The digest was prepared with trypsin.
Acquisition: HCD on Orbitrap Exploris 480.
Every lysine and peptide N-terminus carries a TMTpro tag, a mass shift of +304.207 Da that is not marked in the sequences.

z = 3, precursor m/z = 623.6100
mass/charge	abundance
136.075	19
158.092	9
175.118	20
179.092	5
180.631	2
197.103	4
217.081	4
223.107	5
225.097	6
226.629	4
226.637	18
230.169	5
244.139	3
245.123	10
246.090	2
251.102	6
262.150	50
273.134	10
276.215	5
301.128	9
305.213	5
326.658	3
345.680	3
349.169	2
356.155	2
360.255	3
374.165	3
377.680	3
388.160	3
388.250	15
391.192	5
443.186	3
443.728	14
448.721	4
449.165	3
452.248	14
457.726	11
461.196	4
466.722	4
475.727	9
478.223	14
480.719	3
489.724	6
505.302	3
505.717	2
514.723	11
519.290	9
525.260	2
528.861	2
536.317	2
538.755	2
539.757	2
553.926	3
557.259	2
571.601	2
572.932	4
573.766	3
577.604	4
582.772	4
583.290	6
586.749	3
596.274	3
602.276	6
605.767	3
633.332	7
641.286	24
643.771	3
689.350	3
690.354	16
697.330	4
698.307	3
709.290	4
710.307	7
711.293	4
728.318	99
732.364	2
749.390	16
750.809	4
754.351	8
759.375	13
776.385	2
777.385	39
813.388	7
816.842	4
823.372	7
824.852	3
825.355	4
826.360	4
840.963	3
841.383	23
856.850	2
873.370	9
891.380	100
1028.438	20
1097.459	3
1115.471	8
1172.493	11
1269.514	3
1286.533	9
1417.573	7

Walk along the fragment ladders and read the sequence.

A neutral mass of 1867.808 Da follows from the precursor at m/z 623.6100 with charge 3+.

y ions, from the C-terminus, starting at water plus a proton (19.018):
y1 175.118: +156.100 = R
y2 262.150: +87.032 = S
y3 391.192: +129.042 = E
y4 478.223: +87.031 = S
y5 641.286: +163.063 = Y
y6 728.318: +87.032 = S
y7 891.380: +163.062 = Y
y8 1028.438: +137.058 = H
y9 1115.471: +87.033 = S
y10 1172.493: +57.022 = G
y11 1286.533: +114.040 = N
y12 1417.573: +131.040 = M
Whole peptide (MH+) minus the last y ion: 451.24 = M(+15.99) with the terminal +304.21

b-ion series, N-terminus onward, starting at 1.007 (a proton):
b1 452.248: +451.241 = M(+15.99) with the terminal +304.21
b2 583.290: +131.042 = M
b3 697.330: +114.040 = N
b4 754.351: +57.021 = G
b5 841.383: +87.032 = S

With a calculated mass of 1867.815 Da, M(+15.99)MNGSHYSYSESR is the matched peptide.

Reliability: firm, 99%
Peak annotations:
136.075,imm. Y
158.092,y1-NH3
175.118,y1
197.103,SH-CO internal
217.081,SE internal
223.107,YS-CO internal
225.097,SH internal
244.139,y2-H2O
245.123,y2-NH3
246.090,MN internal
251.102,YS internal
262.150,y2
273.134,HY-CO internal
301.128,HY internal
305.213,intact tag
374.165,y3-NH3
388.160,SHY internal
391.192,y3
452.248,b1
461.196,y4-NH3
478.223,y4
480.719,b6-H2O(2+)
489.724,b6(2+)
505.717,y8-H2O(2+)
514.723,y8(2+)
519.290,b2-CH4SO
583.290,b2
586.749,y10(2+)
602.276,precursor-CH4SO(3+)
605.767,b8-H2O(2+)
633.332,b3-CH4SO
641.286,y5
643.771,y11(2+)
690.354,b4-CH4SO
697.330,b3
709.290,y12(2+)
710.307,y6-H2O
711.293,y6-NH3
728.318,y6
754.351,b4
777.385,b5-CH4SO
813.388,a5
823.372,b5-H2O
841.383,b5
873.370,y7-H2O
891.380,y7
1028.438,y8
1097.459,y9-H2O
1115.471,y9
1172.493,y10
1269.514,y11-NH3
1286.533,y11
1417.573,y12